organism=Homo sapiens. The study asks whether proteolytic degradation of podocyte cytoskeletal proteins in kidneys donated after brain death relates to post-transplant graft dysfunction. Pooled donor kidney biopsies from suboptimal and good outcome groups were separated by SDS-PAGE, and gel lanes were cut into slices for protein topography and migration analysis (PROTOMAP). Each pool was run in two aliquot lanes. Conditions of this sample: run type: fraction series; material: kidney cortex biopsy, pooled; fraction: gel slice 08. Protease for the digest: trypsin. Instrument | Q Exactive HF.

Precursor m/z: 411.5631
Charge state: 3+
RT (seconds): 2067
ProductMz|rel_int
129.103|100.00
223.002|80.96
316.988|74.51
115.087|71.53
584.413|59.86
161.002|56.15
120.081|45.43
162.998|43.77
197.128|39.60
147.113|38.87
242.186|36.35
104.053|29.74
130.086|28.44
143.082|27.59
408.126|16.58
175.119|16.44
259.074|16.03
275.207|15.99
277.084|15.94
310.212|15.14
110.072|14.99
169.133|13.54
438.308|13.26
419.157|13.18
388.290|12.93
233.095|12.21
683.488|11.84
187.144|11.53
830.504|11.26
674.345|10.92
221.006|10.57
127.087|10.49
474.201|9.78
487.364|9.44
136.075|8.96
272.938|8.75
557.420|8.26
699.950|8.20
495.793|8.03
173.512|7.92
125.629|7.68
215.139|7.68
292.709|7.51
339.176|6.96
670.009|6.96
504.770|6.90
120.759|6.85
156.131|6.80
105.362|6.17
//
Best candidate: AAM(ox)EMVPVLKK - 75% or AAMEM(ox)VPVLKK - 25%
These differ only in where the modification sits.
Protein match: Dimethylglycine dehydrogenase, mitochondrial (DMGDH, Q9UI17)
Protein positions: 351-361
Peak annotations (top candidate):
m/z 104.053: imm M
m/z 115.087: a2
m/z 129.103: y1-H2O
m/z 130.086: y1-NH3
m/z 143.082: b2
m/z 147.113: y1
m/z 275.207: y2
m/z 292.709: y5++
m/z 310.212: int. PVL
m/z 388.290: y3
m/z 408.126: int. M(ox)EM
m/z 419.157: b4
m/z 438.308: int. PVLK
m/z 487.364: y4
m/z 584.413: y5
m/z 683.488: y6